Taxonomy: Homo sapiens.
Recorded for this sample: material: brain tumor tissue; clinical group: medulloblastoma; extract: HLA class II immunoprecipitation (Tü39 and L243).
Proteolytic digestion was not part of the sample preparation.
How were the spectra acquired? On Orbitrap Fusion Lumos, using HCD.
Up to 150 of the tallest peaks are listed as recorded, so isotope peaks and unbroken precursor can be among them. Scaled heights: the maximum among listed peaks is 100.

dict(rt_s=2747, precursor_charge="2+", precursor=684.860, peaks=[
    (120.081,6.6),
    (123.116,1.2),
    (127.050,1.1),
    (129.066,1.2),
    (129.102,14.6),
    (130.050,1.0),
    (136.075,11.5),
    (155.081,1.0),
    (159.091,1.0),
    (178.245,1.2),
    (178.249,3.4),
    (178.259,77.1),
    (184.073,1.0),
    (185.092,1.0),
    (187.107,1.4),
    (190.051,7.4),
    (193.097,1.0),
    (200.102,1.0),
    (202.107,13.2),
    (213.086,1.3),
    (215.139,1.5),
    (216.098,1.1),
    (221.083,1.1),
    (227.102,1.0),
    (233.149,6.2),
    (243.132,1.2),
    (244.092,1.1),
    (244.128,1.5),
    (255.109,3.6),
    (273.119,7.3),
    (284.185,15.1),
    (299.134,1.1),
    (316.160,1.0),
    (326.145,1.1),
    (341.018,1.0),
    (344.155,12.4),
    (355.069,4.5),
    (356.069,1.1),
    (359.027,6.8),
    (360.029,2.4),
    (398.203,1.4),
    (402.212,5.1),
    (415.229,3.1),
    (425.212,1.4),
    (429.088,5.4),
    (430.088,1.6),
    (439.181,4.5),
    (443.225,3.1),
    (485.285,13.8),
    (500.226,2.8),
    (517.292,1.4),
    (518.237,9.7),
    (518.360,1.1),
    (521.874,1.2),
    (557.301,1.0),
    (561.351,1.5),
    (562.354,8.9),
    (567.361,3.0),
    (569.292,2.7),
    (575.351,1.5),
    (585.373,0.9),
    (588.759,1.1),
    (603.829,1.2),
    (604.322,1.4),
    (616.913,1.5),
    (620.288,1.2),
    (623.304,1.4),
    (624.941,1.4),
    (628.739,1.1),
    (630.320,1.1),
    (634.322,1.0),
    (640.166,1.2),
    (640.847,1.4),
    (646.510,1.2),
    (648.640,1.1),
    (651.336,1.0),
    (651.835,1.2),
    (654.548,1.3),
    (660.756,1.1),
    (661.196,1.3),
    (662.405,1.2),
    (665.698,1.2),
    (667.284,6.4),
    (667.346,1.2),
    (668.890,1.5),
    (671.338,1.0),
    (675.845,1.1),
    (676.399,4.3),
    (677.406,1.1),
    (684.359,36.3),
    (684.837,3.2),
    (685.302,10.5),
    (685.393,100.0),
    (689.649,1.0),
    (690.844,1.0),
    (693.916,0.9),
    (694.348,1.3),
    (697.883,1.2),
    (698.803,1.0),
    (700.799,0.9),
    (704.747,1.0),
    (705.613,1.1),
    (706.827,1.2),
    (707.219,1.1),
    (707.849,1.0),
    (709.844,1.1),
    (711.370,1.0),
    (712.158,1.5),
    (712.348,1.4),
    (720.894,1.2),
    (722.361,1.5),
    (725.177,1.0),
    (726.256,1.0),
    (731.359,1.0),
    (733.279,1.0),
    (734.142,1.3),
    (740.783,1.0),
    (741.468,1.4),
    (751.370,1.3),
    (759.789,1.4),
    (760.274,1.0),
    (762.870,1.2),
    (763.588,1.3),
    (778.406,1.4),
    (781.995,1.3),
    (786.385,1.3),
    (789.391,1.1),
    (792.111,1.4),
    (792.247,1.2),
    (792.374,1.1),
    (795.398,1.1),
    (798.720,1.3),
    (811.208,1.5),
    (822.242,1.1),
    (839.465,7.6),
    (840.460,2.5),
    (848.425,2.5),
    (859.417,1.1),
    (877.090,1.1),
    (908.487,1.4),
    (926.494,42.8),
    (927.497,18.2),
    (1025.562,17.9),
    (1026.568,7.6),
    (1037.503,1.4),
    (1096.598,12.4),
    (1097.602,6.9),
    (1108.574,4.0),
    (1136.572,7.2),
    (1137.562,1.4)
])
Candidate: GSQAVSYTRSVTL
How sure: 0.99
Modifications: none
Calculated mass: 1367.7045 Da
Bond coverage: 8 of 12
Protein match: IgGFc-binding protein (FCGBP, Q9Y6R7)
Fragment matches:
- 127.050: b2-H2O+
- 136.075: imm. Y
- 215.139: y2-H2O+
- 233.149: y2+
- 255.109: b3-H2O+
- 273.119: b3+
- 316.160: a4+
- 326.145: b4-H2O+
- 344.155: b4+
- 415.229: a5+
- 425.212: b5-H2O+
- 443.225: b5+
- 575.351: y5+
- 603.829: y11-H2O++
- 604.322: y11-NH3++
- 676.399: y6+
- 677.406: y6+ isotope
- 839.465: y7+
- 908.487: y8-H2O+
- 926.494: y8+
- 927.497: y8+ isotope
- 1025.562: y9+
- 1026.568: y9+ isotope
- 1037.503: b10+
- 1096.598: y10+
- 1097.602: y10+ isotope
- 1108.574: a11+
- 1136.572: b11+